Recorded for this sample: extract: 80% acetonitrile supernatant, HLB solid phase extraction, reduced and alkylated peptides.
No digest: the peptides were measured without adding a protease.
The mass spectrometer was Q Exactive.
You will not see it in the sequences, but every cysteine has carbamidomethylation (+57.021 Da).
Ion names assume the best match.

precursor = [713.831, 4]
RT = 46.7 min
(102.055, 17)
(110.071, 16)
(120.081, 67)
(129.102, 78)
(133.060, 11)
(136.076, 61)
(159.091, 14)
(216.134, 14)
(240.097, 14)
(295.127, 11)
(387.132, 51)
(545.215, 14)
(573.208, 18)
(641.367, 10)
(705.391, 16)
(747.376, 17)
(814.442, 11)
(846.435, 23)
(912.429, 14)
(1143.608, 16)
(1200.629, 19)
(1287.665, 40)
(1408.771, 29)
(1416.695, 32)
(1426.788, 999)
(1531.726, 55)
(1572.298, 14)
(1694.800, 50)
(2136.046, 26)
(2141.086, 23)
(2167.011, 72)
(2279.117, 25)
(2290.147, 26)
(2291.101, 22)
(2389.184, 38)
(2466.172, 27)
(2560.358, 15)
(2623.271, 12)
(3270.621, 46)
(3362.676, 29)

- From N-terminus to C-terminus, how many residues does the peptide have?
  Residue count: 23.

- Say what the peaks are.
  y(5) 747.376, y(6) +V 846.435, y(9) +PSI 1143.608, y(10) +G 1200.629, y(11) +S 1287.665, y(12) +E 1416.695, y(13) +D 1531.726, y(14) +Y 1694.800, y(15)^2 +E 912.429, y(18) +SKQ 2167.011, y(20) +WI 2466.172, b(2) +[-17.0265]-QQ 240.097, b(3) +M[+15.9949] 387.132, b(4) +W 573.208, a(4) 545.215, immonium E 102.055, immonium H 110.071, immonium F 120.081, immonium Y 136.076, immonium W 159.091

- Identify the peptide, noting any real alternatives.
  [-17.0265]-QQM[+15.9949]WISKQEYDESGPSIVHRKCF, probability 99%

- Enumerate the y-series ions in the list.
  y5, y6, y9, y10, y11, y12, y13, y14, y15, y18 and y20.

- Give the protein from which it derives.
  Actin, cytoplasmic 2 (Actg1, P63260), residues 353 to 375 (other genes whose proteins hold it: 1).

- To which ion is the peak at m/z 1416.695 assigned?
  For m/z 1416.695, the assignment is y(12): the last 12 residues (ESGPSIVHRKCF), charge 1+.

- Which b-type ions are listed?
  b2, b3 and b4.